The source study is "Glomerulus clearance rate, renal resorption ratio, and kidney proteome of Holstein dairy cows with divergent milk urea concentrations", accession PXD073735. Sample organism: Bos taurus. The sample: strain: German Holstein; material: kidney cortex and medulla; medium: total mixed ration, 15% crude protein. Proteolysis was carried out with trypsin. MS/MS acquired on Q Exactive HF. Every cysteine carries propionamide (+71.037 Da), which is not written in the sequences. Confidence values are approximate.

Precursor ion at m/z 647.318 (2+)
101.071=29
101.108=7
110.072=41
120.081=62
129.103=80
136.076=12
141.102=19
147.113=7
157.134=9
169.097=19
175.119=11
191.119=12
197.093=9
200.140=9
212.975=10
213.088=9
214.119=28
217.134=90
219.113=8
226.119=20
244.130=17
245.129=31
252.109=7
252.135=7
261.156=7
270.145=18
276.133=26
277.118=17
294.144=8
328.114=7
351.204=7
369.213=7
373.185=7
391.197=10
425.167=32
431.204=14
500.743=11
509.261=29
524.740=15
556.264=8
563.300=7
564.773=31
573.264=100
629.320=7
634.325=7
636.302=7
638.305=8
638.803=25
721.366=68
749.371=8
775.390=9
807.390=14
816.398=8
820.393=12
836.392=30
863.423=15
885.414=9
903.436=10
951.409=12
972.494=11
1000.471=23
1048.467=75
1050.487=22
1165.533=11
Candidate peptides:
#1 KDFSSALNHQF | 0.99
PTMs: none; Chemical formula: C58H84N16O18; Calculated monoisotopic mass: 1292.6149 Da; Share of listed intensity explained: 36%; Bonds covered: 9 of 10; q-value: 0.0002; Protein: N-acetylneuraminate lyase (NPL, Q29RY9); Position in protein: 237-247; Neutral mass: 1292.621 Da; Residues the ladder does not order: S5-A6
Ion assignments: 294.144 -> y(2), 431.204 -> y(3), 816.398 -> y(7), 903.436 -> y(8), 1050.487 -> y(9), 1165.533 -> y(10), 244.130 -> b(2), 391.197 -> b(3), 636.302 -> b(6), 749.371 -> b(7), 863.423 -> b(8), 1000.471 -> b(9), 500.743 -> b(9)++, 564.773 -> b(10)++, 276.133 -> y(2)-H2O, 277.118 -> y(2)-NH3, 885.414 -> y(8)-H2O, 226.119 -> b(2)-H2O, 373.185 -> b(3)-H2O, 556.264 -> b(10)-NH3++, 101.108 -> a(1), 972.494 -> a(9), 638.305 -> prec-H2O++, 638.803 -> prec-NH3++, 101.071 -> immonium Q, 110.072 -> immonium H, 120.081 -> immonium F